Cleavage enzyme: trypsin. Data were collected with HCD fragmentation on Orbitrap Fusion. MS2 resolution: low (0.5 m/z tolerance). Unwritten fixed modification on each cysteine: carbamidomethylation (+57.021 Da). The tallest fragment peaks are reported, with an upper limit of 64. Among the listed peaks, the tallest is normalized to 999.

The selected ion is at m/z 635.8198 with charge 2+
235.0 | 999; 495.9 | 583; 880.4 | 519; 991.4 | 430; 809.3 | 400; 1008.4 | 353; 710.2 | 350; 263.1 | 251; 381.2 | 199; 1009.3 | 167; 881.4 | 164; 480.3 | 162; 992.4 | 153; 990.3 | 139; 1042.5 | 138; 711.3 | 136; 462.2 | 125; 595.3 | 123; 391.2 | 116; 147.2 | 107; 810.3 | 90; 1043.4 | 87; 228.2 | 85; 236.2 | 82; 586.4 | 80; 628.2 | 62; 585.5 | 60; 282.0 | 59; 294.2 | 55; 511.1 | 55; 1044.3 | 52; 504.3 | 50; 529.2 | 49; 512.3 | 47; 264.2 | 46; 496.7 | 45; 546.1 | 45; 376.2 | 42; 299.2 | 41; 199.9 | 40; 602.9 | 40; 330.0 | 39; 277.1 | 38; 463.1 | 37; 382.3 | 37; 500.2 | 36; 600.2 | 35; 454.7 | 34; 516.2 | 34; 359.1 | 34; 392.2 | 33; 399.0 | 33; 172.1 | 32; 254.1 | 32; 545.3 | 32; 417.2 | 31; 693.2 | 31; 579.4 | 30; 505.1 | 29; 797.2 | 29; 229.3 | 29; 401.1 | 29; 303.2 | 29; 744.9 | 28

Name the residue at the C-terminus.
Lysine [K].

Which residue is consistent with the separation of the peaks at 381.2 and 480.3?
Measured gap 99.1 versus residue mass 99.1: a match to valine (V).

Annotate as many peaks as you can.
y1+ 147.2
a2+ 235.0
b2+ 263.1
y2-NH3+ 277.1
y2+ 294.2
y3+ 381.2
y3+ isotope 382.3
b3+ 391.2
b3+ isotope 392.2
b4+ 462.2
b4+ isotope 463.1
y4+ 480.3
y9-H2O++ 495.9
y5+ 595.3
y6-NH3+ 693.2
y6+ 710.2
y6+ isotope 711.3
y7+ 809.3
y7+ isotope 810.3
y8+ 880.4
y8+ isotope 881.4
y9+ 1008.4
y9+ isotope 1009.3

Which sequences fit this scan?
YVQAVDDVSFK
Match confidence: near certain, 99%

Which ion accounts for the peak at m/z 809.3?
m/z 809.3 is y7+: the last 7 residues (VDDVSFK), charge 1+.

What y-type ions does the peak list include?
y1, y2, y3, y4, y5, y6, y7, y8 and y9.

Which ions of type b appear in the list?
b2, b3 and b4.